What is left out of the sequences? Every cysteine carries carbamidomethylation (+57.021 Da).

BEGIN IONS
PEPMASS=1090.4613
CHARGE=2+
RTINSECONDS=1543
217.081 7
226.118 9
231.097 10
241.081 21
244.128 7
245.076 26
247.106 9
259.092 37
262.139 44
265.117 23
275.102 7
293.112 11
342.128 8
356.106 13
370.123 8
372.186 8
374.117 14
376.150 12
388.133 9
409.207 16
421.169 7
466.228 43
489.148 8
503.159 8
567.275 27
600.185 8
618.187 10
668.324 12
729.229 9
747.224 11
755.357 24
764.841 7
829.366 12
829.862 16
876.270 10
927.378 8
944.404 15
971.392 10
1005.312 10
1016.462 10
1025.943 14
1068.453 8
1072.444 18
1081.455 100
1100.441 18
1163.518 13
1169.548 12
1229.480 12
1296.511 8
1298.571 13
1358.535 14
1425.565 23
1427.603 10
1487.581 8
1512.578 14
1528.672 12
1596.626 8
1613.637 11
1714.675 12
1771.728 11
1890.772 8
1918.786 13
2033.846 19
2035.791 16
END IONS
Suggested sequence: EYTEETEEREESTTGFDK, probability 99%
Modifications: none | Chemical formula: C90H134N22O41 | Calculated mass: 2178.9077 Da | Intensity explained: 65% | Protein: Thyroid hormone receptor-associated protein 3 (THRAP3, Q9Y2W1) | Protein's organism: Homo sapiens | Measured neutral mass: 2178.908 Da
Assignments: 262.139 (y2) | 409.207 (y3) | 466.228 (y4) | 567.275 (y5) | 668.324 (y6) | 755.357 (y7) | 1169.548 (y10) | 1298.571 (y11) | 1427.603 (y12) | 1528.672 (y13) | 764.841 (y13^2) | 829.366 (y14^2) | 944.404 (y16^2) | 1025.943 (y17^2) | 293.112 (b2) | 1296.511 (b10) | 1425.565 (b11) | 1512.578 (b12) | 1613.637 (b13) | 1714.675 (b14) | 1771.728 (b15) | 1918.786 (b16) | 244.128 (y2-H2O) | 275.102 (b2-H2O) | 376.150 (b3-H2O) | 1596.626 (b13-NH3) | 265.117 (a2) | 1890.772 (a16) | 1081.455 (p-H2O^2) | 217.081 (int. ES) | 231.097 (int. TE) | 241.081 (int. EE-H2O) | 259.092 (int. EE) | 421.169 (int. TGFD) | 829.862 (y14^2 isotope)

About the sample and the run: Source species: Homo sapiens. Recorded for this sample: strain: K562; treatment: none (nuclear proteome); extract: nuclear extract, FASP digest; method: label-free, SAX fractionation; fraction: SAX pH 3. How were the ions fragmented? By HCD.